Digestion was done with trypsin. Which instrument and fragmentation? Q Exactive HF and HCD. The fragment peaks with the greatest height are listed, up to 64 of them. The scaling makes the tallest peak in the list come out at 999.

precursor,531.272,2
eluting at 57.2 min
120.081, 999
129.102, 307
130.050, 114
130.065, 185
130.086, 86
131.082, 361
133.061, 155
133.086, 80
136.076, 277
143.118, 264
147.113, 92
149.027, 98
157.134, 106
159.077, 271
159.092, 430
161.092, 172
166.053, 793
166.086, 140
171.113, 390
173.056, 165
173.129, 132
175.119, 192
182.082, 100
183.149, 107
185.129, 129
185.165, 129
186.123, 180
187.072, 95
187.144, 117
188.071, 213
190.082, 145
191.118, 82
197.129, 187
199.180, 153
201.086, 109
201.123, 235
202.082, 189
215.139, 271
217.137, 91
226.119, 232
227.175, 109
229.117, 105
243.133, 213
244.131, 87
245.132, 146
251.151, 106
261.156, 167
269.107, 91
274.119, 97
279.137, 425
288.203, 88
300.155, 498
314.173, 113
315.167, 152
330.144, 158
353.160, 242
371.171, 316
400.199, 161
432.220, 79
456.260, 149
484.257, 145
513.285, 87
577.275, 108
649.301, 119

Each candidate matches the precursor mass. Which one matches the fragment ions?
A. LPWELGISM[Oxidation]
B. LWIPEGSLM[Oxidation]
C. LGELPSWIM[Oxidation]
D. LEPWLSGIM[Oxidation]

C, sequence LGELPSWIM[Oxidation].

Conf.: 0.99
Matched peaks:
166.053,y1
300.155,b3
159.092,W immonium
279.137,y2
171.113,b2
371.171,internal PSW
215.139,y2-CH4SO
143.118,a2
353.160,internal PSW-H2O
484.257,internal LPSW
649.301,y5